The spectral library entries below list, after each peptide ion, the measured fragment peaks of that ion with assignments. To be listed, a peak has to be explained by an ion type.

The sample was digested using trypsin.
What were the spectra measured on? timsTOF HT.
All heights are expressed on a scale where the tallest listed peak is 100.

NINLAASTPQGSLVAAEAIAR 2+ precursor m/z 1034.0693
BEGIN PEAKS
299.173   2 (int NLA)
342.177   5 (b3)
359.247   2 (y3)
430.282   2 (y4)
455.262   10 (b4)
509.269   3 (b5-NH3)
526.300   8 (b5)
559.320   3 (y5)
580.311   3 (b6-NH3)
597.336   20 (b6)
630.359   5 (y6)
684.365   8 (b7)
701.392   10 (y7)
767.407   25 (b8-H2O)
768.385   4 (b8-NH3)
785.414   16 (b8)
1010.530   2 (b10)
1057.586   2 (y11)
1282.710   16 (y13)
1470.786   3 (y15)
1541.833   2 (y16)
1840.004   7 (y19)
2067.127   100 (prec)
END PEAKS
Conf.: almost certain, 99%

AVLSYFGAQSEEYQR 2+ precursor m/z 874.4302
BEGIN PEAKS
303.179   9 (y2)
353.218   24 (b4-H2O)
371.228   18 (b4)
466.241   23 (y3)
506.295   8 (a5)
516.283   60 (b5-H2O)
534.292   30 (b5)
595.285   18 (y4)
653.369   12 (a6)
663.352   8 (b6-H2O)
681.360   31 (b6)
720.371   9 (b7-H2O)
724.332   18 (y5)
738.386   11 (b7)
809.421   9 (b8)
811.359   71 (y6)
865.417   11 (prec-H2O²⁺)
921.396   7 (y7-H2O)
937.479   17 (b9)
939.417   46 (y7)
1010.454   13 (y8)
1067.478   100 (y9)
1214.543   17 (y10)
1377.614   34 (y11)
1464.644   39 (y12)
1577.726   55 (y13)
END PEAKS
Conf.: highly likely, 90%

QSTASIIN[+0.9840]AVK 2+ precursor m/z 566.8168
BEGIN PEAKS
300.120   43 (b3-NH3)
371.156   52 (b4-NH3)
432.246   34 (y4)
658.415   42 (y6)
745.437   84 (y7)
816.470   64 (y8)
917.528   100 (y9)
END PEAKS
Conf.: highly likely, 95%

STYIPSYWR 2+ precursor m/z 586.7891
BEGIN PEAKS
334.142   15 (b3-H2O)
352.153   3 (b3)
461.238   1 (int YIPS)
465.240   1 (b4)
524.266   2 (y3)
611.286   3 (y4)
690.331   1 (y5-H2O)
708.349   100 (y5)
821.430   9 (y6)
984.487   5 (y7)
END PEAKS
Conf.: almost certain, 99%

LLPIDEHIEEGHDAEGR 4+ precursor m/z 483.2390
BEGIN PEAKS
361.180   17 (y3)
432.224   26 (y4)
435.693   25 (y8²⁺)
460.208   12 (y12³⁺)
536.240   22 (y14³⁺)
547.246   85 (y5)
556.755   26 (y10²⁺)
568.592   68 (y15³⁺)
684.301   13 (y6)
738.320   12 (y13-H2O²⁺)
741.329   67 (y7)
852.385   33 (y15²⁺)
870.364   35 (y8)
999.414   77 (y9)
1112.490   39 (y10)
1249.566   69 (y11)
1378.590   20 (y12)
1476.599   17 (y13-NH3)
1493.635   100 (y13)
1606.711   44 (y14)
END PEAKS
Conf.: almost certain, 99%